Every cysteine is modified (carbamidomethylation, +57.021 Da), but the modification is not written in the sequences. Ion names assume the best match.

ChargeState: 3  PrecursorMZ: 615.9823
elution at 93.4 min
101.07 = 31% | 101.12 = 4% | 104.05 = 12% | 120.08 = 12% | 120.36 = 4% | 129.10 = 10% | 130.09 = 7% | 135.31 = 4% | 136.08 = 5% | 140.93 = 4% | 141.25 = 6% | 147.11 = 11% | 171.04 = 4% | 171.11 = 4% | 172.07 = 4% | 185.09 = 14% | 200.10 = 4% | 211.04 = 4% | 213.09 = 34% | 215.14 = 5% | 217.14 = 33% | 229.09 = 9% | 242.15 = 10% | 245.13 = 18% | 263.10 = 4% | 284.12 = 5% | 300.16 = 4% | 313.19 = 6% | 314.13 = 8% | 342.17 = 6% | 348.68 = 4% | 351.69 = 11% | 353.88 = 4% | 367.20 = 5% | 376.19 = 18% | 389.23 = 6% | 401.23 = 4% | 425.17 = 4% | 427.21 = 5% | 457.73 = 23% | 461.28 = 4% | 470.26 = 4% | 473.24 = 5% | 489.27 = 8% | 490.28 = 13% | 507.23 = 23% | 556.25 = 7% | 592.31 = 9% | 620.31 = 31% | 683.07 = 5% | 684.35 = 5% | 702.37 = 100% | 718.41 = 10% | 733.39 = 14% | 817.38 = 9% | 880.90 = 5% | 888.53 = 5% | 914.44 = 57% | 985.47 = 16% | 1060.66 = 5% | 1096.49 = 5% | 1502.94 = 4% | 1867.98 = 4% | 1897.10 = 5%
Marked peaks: 702.37 = y6 | 914.44 = y8 | 213.09 = PD internal | 217.14 = a2 | 620.31 = b5 | 101.07 = imm Q | 507.23 = b4 | 457.73 = y8++ | 245.13 = b2 | 376.19 = LFD internal | 985.47 = y9 | 733.39 = b6 | 185.09 = PD-CO internal | 490.28 = y4 | 120.08 = imm F | 104.05 = imm M | 147.11 = y1 | 351.69 = y6++ | 129.10 = y1-H2O | 242.15 = LQ internal | 817.38 = y7 | 489.27 = LFDI internal | 314.13 = PDT internal | 556.25 = PDTLE internal | 130.09 = y1-NH3 | 313.19 = LQA internal | 389.23 = y3 | 684.35 = y6-H2O | 284.12 = APD internal | 427.21 = PDTL internal | 215.14 = TL internal | 263.10 = FD internal | 470.26 = DILQ internal | 200.10 = QA internal
First choice: MLFDILQAPDPDTLEK
Match probability: 99%
Could also be: -
PTMs: none
Molecular formula: C83H132N18O27S
Precursor error: +1.1 ppm
Protein: Sucrose synthase (MARPO_0122s0057, A0A2R6W9W3)
Observed mass: 1844.925 Da

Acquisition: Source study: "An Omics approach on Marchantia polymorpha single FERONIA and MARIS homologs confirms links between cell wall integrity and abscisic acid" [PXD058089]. The specimen is from Marchantia polymorpha. Experimental condition: run type: fraction series; material: thallus with rhizoids; pooled conditions: Tak-1, Tak-2, Mpfer-1, Mpmri-1; extract: strong cation exchange fractionation; fraction: SCX fraction 5. The digestion used trypsin. Which instrument and fragmentation? Q Exactive Plus and HCD.